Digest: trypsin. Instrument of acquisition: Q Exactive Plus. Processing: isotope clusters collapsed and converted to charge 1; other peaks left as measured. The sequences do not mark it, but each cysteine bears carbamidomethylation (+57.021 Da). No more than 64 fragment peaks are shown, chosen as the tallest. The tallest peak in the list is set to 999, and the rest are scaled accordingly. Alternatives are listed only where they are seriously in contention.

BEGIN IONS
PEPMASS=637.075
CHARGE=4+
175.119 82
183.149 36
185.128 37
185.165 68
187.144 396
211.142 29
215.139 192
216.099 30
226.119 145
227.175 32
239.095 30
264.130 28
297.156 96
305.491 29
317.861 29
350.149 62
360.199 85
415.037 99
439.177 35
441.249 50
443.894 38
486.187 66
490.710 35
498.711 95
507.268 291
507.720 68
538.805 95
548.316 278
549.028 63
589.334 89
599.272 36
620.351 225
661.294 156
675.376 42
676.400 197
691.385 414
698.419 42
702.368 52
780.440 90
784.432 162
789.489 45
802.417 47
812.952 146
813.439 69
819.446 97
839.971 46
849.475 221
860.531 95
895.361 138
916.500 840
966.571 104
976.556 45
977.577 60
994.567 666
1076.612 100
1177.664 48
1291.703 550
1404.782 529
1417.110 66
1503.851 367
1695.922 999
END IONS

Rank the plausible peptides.
- YREPDM(+15.99)SFVINTTDALKPYLR (0.99)

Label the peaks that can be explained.
y1 175.119
b7-H2O^2+ 439.177
y9^2+ 538.805
y4 548.316
y10^2+ 589.334
b5 661.294
y6 789.489
y7 860.531
b7 895.361
y9 1076.612
y10 1177.664
y11 1291.703
y12 1404.782
y13 1503.851

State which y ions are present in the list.
y1, y4, y6, y7, y9, y10, y11, y12 and y13.

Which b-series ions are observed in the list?
b5 and b7.

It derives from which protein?
UDP-N-acetyl-D-glucosamine 6-dehydrogenase (wbpA, G3XD94), residues 103 to 123.

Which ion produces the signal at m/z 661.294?
The ion b5 accounts for m/z 661.294: the first 5 residues (YREPD), charge 1+.